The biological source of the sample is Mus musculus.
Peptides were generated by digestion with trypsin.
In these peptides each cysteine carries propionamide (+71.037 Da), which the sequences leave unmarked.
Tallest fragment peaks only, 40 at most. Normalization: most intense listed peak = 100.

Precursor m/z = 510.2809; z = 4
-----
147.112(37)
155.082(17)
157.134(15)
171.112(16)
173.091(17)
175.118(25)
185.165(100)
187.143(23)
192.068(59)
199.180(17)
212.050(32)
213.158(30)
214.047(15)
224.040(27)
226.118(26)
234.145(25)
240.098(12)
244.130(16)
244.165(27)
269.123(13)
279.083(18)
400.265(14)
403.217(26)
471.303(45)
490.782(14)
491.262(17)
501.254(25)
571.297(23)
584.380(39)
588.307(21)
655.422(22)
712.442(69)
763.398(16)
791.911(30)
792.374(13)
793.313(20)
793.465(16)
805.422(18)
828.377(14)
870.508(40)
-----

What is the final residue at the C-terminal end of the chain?
K = lysine.

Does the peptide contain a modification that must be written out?
No, none.

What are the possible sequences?
VIDKGPGGGSTAQGTGALARPK
Confidence in the match: firm

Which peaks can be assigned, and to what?
mz,ion
147.112,y1
155.082,int. GP
173.091,int. TA
185.165,a2
213.158,b2
244.130,int. DK
244.165,y2
269.123,int. GPGG
400.265,y3
471.303,y4
490.782,y10-H2O++
584.380,y5
655.422,y6
712.442,y7
763.398,y17++
791.911,y18++
870.508,y9

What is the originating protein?
Chromobox protein homolog 6 (Cbx6, Q9DBY5), residues 180 to 201 (other genes whose proteins hold it: 1).